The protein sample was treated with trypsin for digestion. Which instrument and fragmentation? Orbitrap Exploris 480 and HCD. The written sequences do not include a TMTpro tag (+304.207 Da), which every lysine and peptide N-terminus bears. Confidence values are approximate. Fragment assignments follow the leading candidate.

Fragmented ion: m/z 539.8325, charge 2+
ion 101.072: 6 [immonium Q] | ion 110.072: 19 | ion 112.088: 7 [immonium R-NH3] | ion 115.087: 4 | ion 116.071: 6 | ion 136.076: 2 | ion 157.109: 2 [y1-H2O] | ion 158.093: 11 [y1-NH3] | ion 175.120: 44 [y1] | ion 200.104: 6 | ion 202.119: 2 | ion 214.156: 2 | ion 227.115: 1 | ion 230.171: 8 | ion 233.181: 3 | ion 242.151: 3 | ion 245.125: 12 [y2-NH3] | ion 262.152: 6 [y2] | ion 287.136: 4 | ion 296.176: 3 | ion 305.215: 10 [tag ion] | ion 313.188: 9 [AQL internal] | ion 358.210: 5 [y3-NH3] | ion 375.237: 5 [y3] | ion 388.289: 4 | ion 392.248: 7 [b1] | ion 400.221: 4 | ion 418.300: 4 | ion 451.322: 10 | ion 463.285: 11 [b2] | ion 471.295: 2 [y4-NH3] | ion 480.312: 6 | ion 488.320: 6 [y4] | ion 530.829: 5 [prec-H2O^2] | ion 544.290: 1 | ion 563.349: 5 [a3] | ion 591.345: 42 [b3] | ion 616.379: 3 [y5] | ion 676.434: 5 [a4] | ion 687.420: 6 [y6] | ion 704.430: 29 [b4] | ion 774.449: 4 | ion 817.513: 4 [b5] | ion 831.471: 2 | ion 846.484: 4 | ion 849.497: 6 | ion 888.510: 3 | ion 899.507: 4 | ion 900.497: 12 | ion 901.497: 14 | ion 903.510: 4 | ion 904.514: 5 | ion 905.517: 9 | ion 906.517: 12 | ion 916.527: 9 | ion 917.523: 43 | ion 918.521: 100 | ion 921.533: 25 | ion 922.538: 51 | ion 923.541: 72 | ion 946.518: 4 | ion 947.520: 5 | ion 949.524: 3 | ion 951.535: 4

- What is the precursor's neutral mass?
  The neutral mass is 1077.650 Da, from (m/z − 1.00728) × 2.

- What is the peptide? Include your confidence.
  SAQLLSR
ID confidence: 99%

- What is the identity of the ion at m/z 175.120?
  The annotation at m/z 175.120 is y1, which stands for the last residue (R), charge 1+.

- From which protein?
  Protein SFI1 homolog (Sfi1, Q3UZY0), residues 590 to 596 (other genes whose proteins hold it: 1).